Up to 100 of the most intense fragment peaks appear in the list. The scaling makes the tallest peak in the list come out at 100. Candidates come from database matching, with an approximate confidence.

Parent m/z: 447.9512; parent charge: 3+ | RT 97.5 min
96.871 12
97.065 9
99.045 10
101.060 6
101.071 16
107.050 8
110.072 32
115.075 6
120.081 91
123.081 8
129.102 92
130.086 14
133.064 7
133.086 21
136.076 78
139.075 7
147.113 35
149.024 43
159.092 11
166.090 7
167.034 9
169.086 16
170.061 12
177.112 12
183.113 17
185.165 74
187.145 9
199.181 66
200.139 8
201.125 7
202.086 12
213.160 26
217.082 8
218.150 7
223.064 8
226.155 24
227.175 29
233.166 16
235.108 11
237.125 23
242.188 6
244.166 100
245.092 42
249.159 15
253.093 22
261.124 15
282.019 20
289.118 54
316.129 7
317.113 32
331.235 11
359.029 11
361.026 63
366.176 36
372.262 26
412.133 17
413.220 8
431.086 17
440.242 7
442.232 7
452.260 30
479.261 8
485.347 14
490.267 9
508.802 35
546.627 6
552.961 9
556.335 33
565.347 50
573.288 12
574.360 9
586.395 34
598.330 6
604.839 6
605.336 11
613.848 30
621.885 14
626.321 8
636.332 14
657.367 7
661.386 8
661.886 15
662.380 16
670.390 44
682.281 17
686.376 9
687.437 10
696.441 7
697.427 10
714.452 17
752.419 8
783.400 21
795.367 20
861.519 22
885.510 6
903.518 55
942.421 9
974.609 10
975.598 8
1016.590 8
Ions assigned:
129.102  y_1-H2O
130.086  y_1-NH3
147.113  y_1
185.165  a_2
200.139  y_2-H2O
201.125  y_2-NH3
213.160  b_2
218.150  y_2
331.235  y_3
452.260  y_8++
508.802  y_9++
556.335  y_5-H2O
565.347  y_10++
574.360  y_5
621.885  y_11++
687.437  y_6
885.510  y_8-H2O
903.518  y_8
1016.590  y_9
Putative peptide: VLLISEIKDIAK [99%]
PTMs: none | Chemical formula: C62H112N14O18 | Theoretical neutral mass: 1340.8279 Da | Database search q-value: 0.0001 | Source protein: Nucleolar complex protein 4 (NOC4, Q06512) | Protein positions: 2-13 | Species: Saccharomyces cerevisiae | Observed mass: 1340.832 Da | Residues whose order the peaks leave open: S5-E6, K8-D9

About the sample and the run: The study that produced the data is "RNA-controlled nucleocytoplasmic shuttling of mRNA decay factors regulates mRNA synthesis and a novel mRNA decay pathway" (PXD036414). Sample: Saccharomyces cerevisiae. Experimental condition: treatment: anti-FLAG pull-down (bait Xrn1-FLAG); extract: SDS-PAGE in-gel tryptic digest. The sample was digested using trypsin. Instrument: Q Exactive; fragmentation: HCD.